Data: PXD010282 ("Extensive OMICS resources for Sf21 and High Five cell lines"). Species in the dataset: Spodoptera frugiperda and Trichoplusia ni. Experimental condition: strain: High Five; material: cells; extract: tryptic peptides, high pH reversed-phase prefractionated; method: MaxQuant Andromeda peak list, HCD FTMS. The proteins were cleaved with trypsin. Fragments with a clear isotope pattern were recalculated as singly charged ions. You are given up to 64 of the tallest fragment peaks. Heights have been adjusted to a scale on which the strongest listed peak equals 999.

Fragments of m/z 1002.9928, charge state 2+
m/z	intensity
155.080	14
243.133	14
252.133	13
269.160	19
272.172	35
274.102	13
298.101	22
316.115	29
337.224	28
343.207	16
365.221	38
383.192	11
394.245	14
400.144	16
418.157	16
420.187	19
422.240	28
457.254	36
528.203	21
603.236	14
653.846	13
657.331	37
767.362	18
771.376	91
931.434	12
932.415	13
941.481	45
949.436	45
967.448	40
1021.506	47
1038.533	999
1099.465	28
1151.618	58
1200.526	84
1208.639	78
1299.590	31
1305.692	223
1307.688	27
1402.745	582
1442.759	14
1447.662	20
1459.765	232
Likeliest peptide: GSTGDQGPPGLPGINAENAPR (confidence 0.99)
Mods: none; Monoisotopic mass: 2003.9661 Da; Explained intensity: 87%; Bond coverage: 13 of 20; Protein: Collagen alpha-1(IV) chain (LOC113501211, A0A7E5WD26); Position in protein: 1254-1274; Organism: Trichoplusia ni; Neutral mass: 2003.971 Da; Order not fixed by the main ion series: G1-D5, G13-I14, A16-E17, P20-R21
Identified fragments: 155.080 = int. GP | 252.133 = int. GPP | 272.172 = y2 | 274.102 = int. TGD | 343.207 = y3 | 365.221 = int. PPGL | 400.144 = b5-H2O | 418.157 = b5 | 422.240 = int. PGLPG | 457.254 = y4 | 528.203 = b6-H2O | 603.236 = b7 | 657.331 = y6 | 771.376 = y7 | 941.481 = y9 | 949.436 = b11-H2O | 967.448 = b11 | 1021.506 = y10-NH3 | 1038.533 = y10 | 1151.618 = y11 | 1208.639 = y12 | 1305.692 = y13 | 1402.745 = y14 | 1459.765 = y15